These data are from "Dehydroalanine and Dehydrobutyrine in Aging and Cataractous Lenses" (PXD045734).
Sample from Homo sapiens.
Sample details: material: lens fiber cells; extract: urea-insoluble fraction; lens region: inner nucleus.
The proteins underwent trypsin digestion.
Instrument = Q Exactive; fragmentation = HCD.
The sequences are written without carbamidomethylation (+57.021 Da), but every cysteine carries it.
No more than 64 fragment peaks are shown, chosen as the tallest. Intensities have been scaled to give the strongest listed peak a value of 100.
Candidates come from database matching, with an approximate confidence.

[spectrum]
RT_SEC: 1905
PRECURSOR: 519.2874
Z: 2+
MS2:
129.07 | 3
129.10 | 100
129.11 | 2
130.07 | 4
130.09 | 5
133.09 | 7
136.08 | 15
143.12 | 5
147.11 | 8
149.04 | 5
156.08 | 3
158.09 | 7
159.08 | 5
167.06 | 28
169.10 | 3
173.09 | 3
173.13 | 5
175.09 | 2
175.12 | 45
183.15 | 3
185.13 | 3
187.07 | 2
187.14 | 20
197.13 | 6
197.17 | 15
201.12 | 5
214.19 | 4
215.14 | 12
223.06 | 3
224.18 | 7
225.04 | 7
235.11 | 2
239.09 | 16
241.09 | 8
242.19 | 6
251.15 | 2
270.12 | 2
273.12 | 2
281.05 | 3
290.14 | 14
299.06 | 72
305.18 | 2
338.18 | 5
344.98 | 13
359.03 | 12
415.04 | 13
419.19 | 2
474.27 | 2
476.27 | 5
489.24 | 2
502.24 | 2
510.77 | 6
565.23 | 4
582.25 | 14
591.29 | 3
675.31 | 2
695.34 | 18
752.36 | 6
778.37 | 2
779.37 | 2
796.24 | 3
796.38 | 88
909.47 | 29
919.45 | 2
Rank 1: KITLYEDR (confidence 99%)
Elemental formula: C46H76N12O15; Theoretical neutral mass: 1036.5553 Da; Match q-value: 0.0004; Protein's organism: Homo sapiens; Precursor neutral mass: 1036.560 Da; Termini: one end was not made by the enzyme; Order not fixed by the main ion series: none
Annotated peaks: y_1 (175.12); y_2 (290.14); y_3 (419.19); y_4 (582.25); y_5 (695.34); y_6 (796.38); y_7 (909.47); b_2 (242.19); y_1-NH3 (158.09); y_2-NH3 (273.12); y_4-NH3 (565.23); y_6-H2O (778.37); y_6-NH3 (779.37); b_2-H2O (224.18); a_2 (214.19); p-NH3^2+ (510.77); immonium R (129.11); immonium Y (136.08)